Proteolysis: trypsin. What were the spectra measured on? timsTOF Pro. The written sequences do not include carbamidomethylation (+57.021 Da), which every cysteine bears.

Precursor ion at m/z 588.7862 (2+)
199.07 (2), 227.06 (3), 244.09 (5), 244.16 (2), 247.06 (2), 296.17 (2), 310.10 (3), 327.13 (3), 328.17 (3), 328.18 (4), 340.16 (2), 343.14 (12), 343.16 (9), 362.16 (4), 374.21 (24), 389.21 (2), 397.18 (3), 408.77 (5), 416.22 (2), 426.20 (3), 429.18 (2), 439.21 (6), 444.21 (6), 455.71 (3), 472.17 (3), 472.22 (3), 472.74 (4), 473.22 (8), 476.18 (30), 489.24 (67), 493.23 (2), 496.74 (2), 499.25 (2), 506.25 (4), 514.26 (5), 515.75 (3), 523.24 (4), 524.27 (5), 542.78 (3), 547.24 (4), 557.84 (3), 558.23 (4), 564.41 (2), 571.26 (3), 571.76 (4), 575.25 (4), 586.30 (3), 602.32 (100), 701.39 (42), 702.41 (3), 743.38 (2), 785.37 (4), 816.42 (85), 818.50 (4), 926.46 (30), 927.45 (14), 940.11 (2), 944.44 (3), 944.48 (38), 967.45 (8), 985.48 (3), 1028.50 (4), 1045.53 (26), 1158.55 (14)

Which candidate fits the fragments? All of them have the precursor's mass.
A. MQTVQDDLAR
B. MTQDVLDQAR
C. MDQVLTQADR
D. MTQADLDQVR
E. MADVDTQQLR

Result: B, MTQDVLDQAR. For the b and y ions, the match counts are 2 for A, 10 for B, 2 for C, 4 for D and 1 for E.

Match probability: 0.99
Peak labels:
y3 374.21
y4 489.24
y5 602.32
y6 701.39
y7 816.42
y8 944.48
y8(2+) 472.74
y9 1045.53
b4 476.18
b5 575.25
y8-18 926.46
y8-17 927.45
y9-17 1028.50
y9-18(2+) 514.26
int. QD 244.09
int. DVL 328.18
int. TQDV 444.21